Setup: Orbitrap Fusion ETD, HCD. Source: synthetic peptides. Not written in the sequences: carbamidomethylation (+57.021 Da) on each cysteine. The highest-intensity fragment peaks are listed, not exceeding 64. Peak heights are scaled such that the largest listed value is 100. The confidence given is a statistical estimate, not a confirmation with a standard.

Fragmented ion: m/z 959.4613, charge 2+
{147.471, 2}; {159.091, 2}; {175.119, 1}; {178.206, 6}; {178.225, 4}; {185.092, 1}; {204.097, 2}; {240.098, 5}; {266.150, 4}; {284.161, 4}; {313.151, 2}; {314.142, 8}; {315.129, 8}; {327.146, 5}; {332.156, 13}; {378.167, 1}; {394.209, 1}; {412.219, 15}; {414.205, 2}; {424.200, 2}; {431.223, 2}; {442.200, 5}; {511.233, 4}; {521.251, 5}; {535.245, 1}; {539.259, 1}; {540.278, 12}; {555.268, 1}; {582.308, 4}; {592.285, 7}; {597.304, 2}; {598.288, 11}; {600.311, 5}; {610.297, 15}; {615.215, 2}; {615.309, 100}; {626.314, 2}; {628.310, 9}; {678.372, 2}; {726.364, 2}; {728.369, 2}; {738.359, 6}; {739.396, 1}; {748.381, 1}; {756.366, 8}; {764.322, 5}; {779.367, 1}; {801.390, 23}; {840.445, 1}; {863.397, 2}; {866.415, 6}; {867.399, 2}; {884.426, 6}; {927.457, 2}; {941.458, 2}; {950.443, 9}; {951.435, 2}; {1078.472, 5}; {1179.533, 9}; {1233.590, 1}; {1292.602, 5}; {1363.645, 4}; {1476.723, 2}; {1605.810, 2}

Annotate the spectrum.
{"y1 +R": 175.119, "y5": 535.245, "y8 +GGD": 764.322, "y9 +V": 863.397, "y11 +QS": 1078.472, "y12 +T": 1179.533, "y13 +L": 1292.602, "y14 +A": 1363.645, "y15 +L": 1476.723, "y17²⁺ +QE": 867.399, "b2 +PS": 185.092, "b3 +Q": 313.151, "b4 +E": 442.200, "b5 +L": 555.268, "b6 +A": 626.314, "b7 +L": 739.396, "b8 +T": 840.445}

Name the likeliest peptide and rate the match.
PSQELALTQSVGGDSSADR
Certainty: 99%
Also possible: none

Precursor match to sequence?
With a calculated m/z of 959.4611, the error comes to +0.3 ppm.

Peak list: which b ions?
b2, b3, b4, b5, b6, b7 and b8.

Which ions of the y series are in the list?
y1, y5, y8, y9, y11, y12, y13, y14, y15 and y17.